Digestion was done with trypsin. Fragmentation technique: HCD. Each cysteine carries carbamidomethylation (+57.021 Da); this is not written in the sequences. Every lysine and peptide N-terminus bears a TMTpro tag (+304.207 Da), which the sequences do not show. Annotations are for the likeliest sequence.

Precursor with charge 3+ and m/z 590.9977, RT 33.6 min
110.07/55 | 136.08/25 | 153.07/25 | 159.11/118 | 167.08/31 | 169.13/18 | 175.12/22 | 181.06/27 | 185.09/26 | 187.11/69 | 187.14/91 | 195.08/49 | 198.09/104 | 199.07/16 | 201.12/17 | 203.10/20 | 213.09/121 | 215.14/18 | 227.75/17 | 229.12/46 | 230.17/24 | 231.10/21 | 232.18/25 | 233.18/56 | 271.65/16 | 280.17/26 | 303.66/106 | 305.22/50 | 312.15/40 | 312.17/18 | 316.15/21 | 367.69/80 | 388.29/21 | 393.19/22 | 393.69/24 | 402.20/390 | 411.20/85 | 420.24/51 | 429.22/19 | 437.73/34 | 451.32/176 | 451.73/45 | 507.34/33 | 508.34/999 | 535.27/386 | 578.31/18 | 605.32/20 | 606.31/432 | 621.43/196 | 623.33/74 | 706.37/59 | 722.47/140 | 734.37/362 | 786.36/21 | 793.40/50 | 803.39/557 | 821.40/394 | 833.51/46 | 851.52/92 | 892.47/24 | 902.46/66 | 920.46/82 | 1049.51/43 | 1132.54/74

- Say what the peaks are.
  508.34	y2+
803.39	b5-H2O+
606.31	b3+
821.40	b5+
535.27	b2+
734.37	b4+
621.43	y3+
451.32	y1+
722.47	y4+
213.09	ET-H2O internal
159.11	SV-CO internal
851.52	y5+
187.14	TL-CO internal
920.46	b6+
1132.54	b8-H2O+
187.11	SV internal
902.46	b6-H2O+
706.37	a4+
420.24	b1+
305.22	tag ion
793.40	a5+
833.51	y5-H2O+
229.12	VE internal
1049.51	b7+
892.47	a6+
316.15	SVE internal
231.10	ET internal
203.10	ET-CO internal
578.31	a3+
215.14	TL internal
201.12	VE-CO internal

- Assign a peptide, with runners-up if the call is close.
  1. DDAQSVETLGK [confident]

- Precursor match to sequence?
  The calculated value is m/z 590.9958, and the resulting error is +3.2 ppm.